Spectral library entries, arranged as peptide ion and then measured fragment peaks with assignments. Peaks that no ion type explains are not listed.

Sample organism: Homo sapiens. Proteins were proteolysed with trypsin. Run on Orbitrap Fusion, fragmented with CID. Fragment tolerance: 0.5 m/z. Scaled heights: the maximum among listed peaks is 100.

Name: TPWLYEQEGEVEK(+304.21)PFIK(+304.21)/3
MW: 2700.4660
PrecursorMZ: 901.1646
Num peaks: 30
451.32 10 y(1)
498.25 3 b(4)
564.49 4 y(2)
621.13 29 y(5)^2
661.39 5 b(5)
685.68 26 y(6)^2
711.46 3 y(3)
735.09 18 y(7)^2
790.40 9 b(6)
791.48 3 b(6) isotope
808.65 74 y(4)
809.59 28 y(4) isotope
828.29 26 y(9)^2
835.39 8 y(15)^3
883.81 9 y(10)-H2O^2
892.58 11 y(10)^2
947.75 100 b(13)^2
1021.33 16 y(12)^2
1029.55 4 b(8)-H2O
1047.53 7 b(8)
1048.58 5 b(8) isotope
1069.86 4 b(15)^2
1102.94 23 y(13)^2
1126.44 10 b(16)^2
1233.62 4 b(10)
1252.46 6 y(15)^2
1332.64 6 b(11)
1333.71 4 b(11) isotope
1461.70 5 b(12)
1462.61 4 b(12) isotope
Match confidence: 99%

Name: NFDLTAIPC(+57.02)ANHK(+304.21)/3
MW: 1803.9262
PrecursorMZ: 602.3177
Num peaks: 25
234.15 9 a(2)
245.06 2 b(2)-NH3
262.13 11 b(2)
377.17 9 b(3)
378.17 2 b(3) isotope
451.40 3 y(1)
462.27 2 a(4)
490.32 13 b(4)
491.27 2 b(4) isotope
515.98 100 y(6)^2
572.37 29 y(7)^2
574.29 2 b(5)-NH3
608.02 4 y(8)^2
644.31 4 b(6)-H2O
658.61 84 y(9)^2
662.34 8 b(6)
663.37 3 b(6) isotope
715.15 28 y(10)^2
757.48 3 b(7)-H2O
758.41 5 b(7)-NH3
759.43 2 b(7)-NH3 isotope
763.68 10 y(11)-H2O^2
772.38 42 y(11)^2
775.44 14 b(7)
776.42 6 b(7) isotope
Match confidence: 99%

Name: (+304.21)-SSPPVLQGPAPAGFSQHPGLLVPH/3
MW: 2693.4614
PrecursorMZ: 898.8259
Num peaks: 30
479.25 4 b(2)
535.72 8 b(8)^2
729.09 13 y(14)^2
732.54 9 y(7) or b(13)^2
772.47 11 b(5)
773.45 3 b(5) isotope
813.16 12 y(16)^2
841.71 16 y(17)^2
885.58 7 b(6)
886.72 5 b(6) isotope
962.09 2 y(19)^2
982.26 16 b(17)^2
1013.60 15 b(7)
1014.65 6 b(7) isotope
1070.60 10 b(8)
1071.68 4 b(8) isotope
1084.50 4 y(10)
1085.56 2 y(10) isotope
1108.70 3 y(22)^2
1115.58 3 b(20)^2
1172.35 18 b(21)^2
1221.86 100 b(22)^2
1231.75 2 y(11)
1238.69 10 b(10)
1239.70 4 b(10) isotope
1288.65 5 y(12)
1289.70 2 y(12) isotope
1456.77 12 y(14)
1457.78 9 y(14) isotope
1624.82 3 y(16)
Match confidence: 99%

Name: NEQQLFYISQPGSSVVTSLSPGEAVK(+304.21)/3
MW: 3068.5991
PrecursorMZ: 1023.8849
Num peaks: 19
451.33 7 y(1)
550.45 2 y(2)
621.55 3 y(3)
760.45 7 b(6)
761.41 2 b(6) isotope
904.60 18 y(6)
905.59 6 y(6) isotope
910.28 100 y(16)^2
923.44 6 b(7)
924.41 3 b(7) isotope
991.68 12 y(7)
992.66 6 y(7) isotope
1036.54 5 b(8)
1074.40 12 y(19)^2
1123.62 5 b(9)
1124.64 3 b(9) isotope
1229.32 5 y(21)^2
1233.68 7 b(10)-H2O
1251.72 24 b(10) or b(24)-H2O^2
Match confidence: 99%

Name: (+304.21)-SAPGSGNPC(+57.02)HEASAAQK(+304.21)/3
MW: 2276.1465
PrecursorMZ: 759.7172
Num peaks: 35
392.24 6 b(1)
451.33 32 y(1)
463.31 15 b(2)
562.38 12 y(2)-NH3
573.33 10 y(8)^2 or y(14)^3
579.43 27 y(2)
580.41 7 y(2) isotope
635.37 15 b(10)^2
650.48 46 y(3)
651.41 12 y(3) isotope
693.06 7 y(10)-H2O^2
700.09 100 b(11)^2
702.08 45 y(10)^2
704.47 6 b(5)
721.54 29 y(4)
722.46 11 y(4) isotope
735.75 89 b(12)^2
753.84 8 p-H2O^3
770.06 22 b(13)-H2O^2
805.64 56 b(14)-H2O^2
808.55 39 y(5)
809.58 13 y(5) isotope
814.66 38 b(14)^2
850.11 58 b(15)^2
875.52 50 b(7)
876.47 21 b(7) isotope
879.59 42 y(6)
880.59 15 y(6) isotope
908.19 25 y(15)^2
914.18 43 b(16)^2
1008.55 21 y(7)
1009.57 12 y(7) isotope
1132.58 12 b(9)
1133.58 7 b(9) isotope
1145.67 7 y(8)
Match confidence: 99%